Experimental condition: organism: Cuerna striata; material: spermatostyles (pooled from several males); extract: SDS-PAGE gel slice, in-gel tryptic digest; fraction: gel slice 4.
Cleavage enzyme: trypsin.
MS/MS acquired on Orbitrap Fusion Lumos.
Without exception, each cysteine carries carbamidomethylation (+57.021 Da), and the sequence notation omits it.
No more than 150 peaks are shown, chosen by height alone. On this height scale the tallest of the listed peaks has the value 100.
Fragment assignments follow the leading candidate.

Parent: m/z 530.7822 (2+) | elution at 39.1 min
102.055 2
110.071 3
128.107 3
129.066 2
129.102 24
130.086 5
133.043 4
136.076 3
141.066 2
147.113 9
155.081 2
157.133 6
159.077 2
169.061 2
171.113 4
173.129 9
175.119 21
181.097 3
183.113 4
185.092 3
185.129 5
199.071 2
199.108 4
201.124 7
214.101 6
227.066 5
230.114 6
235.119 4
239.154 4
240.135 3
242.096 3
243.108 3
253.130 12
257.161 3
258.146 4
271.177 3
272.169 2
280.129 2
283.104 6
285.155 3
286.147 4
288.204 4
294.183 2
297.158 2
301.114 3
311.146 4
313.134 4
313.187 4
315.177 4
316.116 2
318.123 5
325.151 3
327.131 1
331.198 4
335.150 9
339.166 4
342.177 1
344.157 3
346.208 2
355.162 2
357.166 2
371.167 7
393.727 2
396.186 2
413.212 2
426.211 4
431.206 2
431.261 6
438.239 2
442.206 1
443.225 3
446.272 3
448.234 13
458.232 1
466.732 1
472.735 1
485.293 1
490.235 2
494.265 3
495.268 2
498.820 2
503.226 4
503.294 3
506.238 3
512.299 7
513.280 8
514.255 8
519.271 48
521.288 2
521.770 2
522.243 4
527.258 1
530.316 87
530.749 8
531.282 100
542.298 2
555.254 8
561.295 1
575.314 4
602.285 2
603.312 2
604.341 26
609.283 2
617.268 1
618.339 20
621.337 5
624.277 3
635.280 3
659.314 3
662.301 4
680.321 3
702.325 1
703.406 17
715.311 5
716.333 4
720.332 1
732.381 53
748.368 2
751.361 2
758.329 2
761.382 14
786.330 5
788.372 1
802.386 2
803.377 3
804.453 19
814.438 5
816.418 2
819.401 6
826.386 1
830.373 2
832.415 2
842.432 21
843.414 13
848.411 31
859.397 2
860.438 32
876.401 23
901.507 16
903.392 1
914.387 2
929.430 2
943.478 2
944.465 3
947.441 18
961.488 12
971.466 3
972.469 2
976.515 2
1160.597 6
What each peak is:
  133.043 imm C(cam)
  173.129 a2
  175.119 y1
  183.113 b2-H2O
  201.124 b2
  285.155 internal NVA
  318.123 y2-NH3
  335.150 y2
  342.177 internal QNV
  344.157 internal TQN
  413.212 internal QNVA
  431.206 y3-NH3
  443.225 b4
  448.234 y3
  472.735 y8-NH3(2+)
  519.271 y4
  542.298 b5
  618.339 y5
  732.381 y6
  843.414 y7-NH3
  860.438 y7
  943.478 y8-H2O
  944.465 y8-NH3
  961.488 y8
Match: VTQNVAICR, confident, 99%
Elemental formula: C43H77N15O14S
Bonds covered: 8 of 8
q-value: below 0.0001
From protein: glutathione transferase (g.19745, A0A1B6FP64)
Measured neutral mass: 1059.550 Da
Order taken from the database: none